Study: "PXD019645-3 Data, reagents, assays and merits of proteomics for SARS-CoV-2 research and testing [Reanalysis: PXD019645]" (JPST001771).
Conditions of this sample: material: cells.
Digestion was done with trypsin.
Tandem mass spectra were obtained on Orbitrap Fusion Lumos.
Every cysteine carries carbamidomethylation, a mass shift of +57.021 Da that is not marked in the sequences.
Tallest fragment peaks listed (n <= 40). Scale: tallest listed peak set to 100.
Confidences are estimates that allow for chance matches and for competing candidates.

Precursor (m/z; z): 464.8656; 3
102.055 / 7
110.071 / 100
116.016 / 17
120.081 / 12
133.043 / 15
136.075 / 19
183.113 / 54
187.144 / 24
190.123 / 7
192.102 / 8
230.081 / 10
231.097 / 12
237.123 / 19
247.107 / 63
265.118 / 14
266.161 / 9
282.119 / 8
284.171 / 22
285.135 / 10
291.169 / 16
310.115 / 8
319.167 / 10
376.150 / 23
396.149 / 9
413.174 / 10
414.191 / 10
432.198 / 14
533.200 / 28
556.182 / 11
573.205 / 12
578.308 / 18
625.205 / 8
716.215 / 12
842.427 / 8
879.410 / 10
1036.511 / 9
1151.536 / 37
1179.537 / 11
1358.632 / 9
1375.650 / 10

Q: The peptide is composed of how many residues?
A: The peptide is 10 residues long.

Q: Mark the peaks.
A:
284.171	y2 +HK
578.308	y4 +FF
396.149	b3 +HEE
556.182	b4 +C
716.215	b5 +C
266.161	y2-H2O
102.055	imm. E
110.071	imm. H
120.081	imm. F
133.043	imm. C(cam)

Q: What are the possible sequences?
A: HEECCVFFHK
Reliability: 0.98

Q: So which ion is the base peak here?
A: m/z 110.071 is assigned as imm. H, that is, the immonium ion of histidine.